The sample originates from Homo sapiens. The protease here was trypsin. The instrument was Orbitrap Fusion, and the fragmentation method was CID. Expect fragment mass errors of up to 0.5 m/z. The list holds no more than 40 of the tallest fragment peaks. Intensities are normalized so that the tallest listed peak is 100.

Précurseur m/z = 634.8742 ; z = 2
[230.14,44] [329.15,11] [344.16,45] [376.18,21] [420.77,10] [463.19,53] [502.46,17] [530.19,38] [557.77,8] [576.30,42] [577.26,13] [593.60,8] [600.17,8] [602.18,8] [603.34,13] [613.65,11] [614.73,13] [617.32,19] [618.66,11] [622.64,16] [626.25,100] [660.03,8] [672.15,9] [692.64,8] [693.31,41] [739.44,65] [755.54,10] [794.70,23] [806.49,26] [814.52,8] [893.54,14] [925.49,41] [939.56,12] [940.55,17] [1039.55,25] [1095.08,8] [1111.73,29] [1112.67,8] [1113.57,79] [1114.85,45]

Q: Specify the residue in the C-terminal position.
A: Lysine, symbol K.

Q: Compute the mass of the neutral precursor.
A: It is 1267.734 Da, since (m/z − 1.00728) × 2 gives that value.

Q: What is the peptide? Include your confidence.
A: (tmt)-NMFAISK(tmt)
Chance of being right: 0.99

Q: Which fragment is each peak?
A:
344.16	b1
376.18	y1
463.19	y2
576.30	y3
577.26	y3 isotope
626.25	precursor-18^2+
693.31	b4
794.70	y5
806.49	b5
893.54	b6
925.49	y6